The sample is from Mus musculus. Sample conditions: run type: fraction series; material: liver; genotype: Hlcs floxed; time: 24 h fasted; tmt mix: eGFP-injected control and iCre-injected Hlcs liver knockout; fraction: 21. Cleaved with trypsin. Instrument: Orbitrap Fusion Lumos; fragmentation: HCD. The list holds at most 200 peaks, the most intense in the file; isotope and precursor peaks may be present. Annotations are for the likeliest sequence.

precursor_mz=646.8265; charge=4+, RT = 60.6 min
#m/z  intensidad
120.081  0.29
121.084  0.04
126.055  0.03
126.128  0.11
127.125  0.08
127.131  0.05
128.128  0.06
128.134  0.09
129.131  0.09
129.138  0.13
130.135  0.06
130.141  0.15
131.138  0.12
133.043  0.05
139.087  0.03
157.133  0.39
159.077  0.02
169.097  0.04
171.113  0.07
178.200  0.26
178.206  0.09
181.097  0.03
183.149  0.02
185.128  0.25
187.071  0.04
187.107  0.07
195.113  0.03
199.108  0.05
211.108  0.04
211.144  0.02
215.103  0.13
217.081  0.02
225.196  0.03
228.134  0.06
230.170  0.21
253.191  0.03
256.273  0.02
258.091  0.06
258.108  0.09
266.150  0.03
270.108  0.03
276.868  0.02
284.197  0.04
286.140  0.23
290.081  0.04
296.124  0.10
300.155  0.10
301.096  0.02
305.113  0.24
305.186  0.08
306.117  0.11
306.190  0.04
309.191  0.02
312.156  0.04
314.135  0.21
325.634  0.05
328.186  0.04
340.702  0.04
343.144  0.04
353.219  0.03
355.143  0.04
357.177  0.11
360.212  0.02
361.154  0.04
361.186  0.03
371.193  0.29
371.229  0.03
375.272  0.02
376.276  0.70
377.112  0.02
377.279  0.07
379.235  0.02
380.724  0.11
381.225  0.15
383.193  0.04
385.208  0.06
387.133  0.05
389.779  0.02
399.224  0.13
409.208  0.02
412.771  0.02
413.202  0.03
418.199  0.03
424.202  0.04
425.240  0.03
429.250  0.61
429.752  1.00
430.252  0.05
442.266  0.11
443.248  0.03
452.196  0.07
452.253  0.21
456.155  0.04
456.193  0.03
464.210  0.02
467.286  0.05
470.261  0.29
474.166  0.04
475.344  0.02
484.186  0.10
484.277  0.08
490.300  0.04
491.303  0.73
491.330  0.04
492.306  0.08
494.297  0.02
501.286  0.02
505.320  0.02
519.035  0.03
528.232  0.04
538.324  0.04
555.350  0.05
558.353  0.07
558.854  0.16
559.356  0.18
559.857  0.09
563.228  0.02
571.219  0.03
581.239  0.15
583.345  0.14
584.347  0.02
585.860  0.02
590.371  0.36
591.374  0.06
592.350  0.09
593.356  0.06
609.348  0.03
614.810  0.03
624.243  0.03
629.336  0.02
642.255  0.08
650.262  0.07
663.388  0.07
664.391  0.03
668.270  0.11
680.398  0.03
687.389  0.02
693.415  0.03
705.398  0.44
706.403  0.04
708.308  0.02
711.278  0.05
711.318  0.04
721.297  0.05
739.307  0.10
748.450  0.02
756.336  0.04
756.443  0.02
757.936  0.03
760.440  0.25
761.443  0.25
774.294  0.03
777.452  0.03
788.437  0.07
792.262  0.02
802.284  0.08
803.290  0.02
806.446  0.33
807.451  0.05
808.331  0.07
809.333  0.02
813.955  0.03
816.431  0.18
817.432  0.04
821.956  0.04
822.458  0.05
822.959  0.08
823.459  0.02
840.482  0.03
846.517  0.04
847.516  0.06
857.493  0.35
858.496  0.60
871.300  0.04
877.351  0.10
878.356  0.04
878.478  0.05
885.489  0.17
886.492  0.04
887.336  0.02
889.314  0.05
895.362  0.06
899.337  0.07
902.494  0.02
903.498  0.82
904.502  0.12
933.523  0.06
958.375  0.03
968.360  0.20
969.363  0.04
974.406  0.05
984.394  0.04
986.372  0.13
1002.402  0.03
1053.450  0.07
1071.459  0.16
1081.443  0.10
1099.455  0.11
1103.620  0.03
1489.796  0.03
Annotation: 376.276 (y1 +K[+229.1629]), 491.303 (y2 +D), 590.371 (y3 +V), 705.398 (y4 +D), 806.446 (y5 +T), 903.498 (y6 +P), 452.253 (y6 2+), 1103.620 (y8 +SL), 185.128 (b2 +AI), 284.197 (b3 +V), 399.224 (b4 +D), 470.261 (b5 +A), 583.345 (b6 +L), 680.398 (b7 +P), 777.452 (b8 +P), 687.389 (y4-H2O), 788.437 (y5-H2O), 885.489 (y6-H2O), 443.248 (y6-H2O 2+), 157.133 (a2), 371.229 (a4), 442.266 (a5), 555.350 (a6), 286.140 (int(VDA)), 296.124 (int(PTD-H2O)), 300.155 (int(DAL)), 314.135 (int(PTD)), 328.186 (int(IVD)), 343.144 (int(C[+57.0215]SL-H2O)), 355.143 (int(PPC[+57.0215])), 361.154 (int(C[+57.0215]SL)), 377.112 (int(C[+57.0215]ES)), 379.235 (int(ALPP)), 387.133 (int(PC[+57.0215]E)), 413.202 (int(PTDV)), 452.196 (int(PPPC[+57.0215])), 474.166 (int(PC[+57.0215]ES)), 484.186 (int(PPC[+57.0215]E)), 528.232 (int(PTDVD)), 571.219 (int(PPC[+57.0215]ES)), 581.239 (int(PPPC[+57.0215]E)), 642.255 (int(PPC[+57.0215]ESA)), 668.270 (int(PPPC[+57.0215]ES)), 133.043 (imm. C(cam)), 230.170 (cleaved tag), 126.128 (reporter ion), 127.125 (reporter ion), 127.131 (reporter ion), 128.128 (reporter ion), 128.134 (reporter ion), 129.131 (reporter ion), 129.138 (reporter ion), 130.135 (reporter ion), 130.141 (reporter ion), 131.138 (reporter ion), 377.279 (y1 13C), 492.306 (y2 13C), 584.347 (b6 13C), 591.374 (y3 13C), 706.403 (y4 13C), 807.451 (y5 13C), 886.492 (y6-H2O 13C), 904.502 (y6 13C)
Suggested sequence: AIVDALPPPC[+57.0215]ESAC[+57.0215]SLPTDVDK[+229.1629] [good]
Monoisotopic mass: 2583.2763 Da | Precursor mass error: +0.2 ppm | Matched intensity: 45% | Bond coverage: 14 of 21 | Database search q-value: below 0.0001 | Protein: Inorganic pyrophosphatase (Ppa1, Q9D819) | Protein's organism: Mus musculus | Measured neutral mass: 2583.277 Da